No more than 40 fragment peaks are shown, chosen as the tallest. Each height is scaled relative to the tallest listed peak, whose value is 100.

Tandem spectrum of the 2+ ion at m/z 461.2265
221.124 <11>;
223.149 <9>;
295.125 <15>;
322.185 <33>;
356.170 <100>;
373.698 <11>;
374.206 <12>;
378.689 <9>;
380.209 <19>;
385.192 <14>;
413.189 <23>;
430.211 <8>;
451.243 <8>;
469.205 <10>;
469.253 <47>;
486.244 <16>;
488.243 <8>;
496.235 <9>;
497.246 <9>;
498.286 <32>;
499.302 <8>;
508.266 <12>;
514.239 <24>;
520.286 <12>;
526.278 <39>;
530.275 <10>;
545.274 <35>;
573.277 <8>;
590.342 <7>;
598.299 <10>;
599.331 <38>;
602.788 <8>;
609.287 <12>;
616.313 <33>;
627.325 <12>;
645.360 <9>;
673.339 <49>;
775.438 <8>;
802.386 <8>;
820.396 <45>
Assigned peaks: y2 295.125, internal-AHL 322.185, internal-FAH 356.170, b7-H2O^2 378.689, internal-FAHL 469.253, a5 486.244, b5-H2O 496.235, b5 514.239, y4 545.274, y5-H2O 598.299, a6 599.331, y5 616.313, b6 627.325, y7-H2O 802.386, y7 820.396
Proposed sequence: TGFAHLFE [0.99]
Chemical formula: C44H60N10O12; Error: -0.8 ppm; Matched intensity: 55%; Bond coverage: 5 of 7; Source protein: M16 family peptidase (CCNA_02661, A0A0H3CB39); Protein positions: 101-108; Protein's organism: Caulobacter vibrioides; Neutral mass: 920.438 Da; Order taken from the database: G2-F3, F7-E8

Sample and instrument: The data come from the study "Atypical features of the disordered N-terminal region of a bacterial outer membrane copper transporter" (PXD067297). organism=Caulobacter vibrioides NA1000. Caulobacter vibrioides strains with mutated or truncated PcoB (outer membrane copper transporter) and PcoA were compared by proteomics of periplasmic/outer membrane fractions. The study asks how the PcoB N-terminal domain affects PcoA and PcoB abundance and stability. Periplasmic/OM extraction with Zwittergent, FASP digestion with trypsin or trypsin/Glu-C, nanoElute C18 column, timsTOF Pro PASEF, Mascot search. Recorded for this sample: strain: NA1000; medium: PYE. Protease used: trypsin. Measurements were performed with timsTOF Pro as the instrument.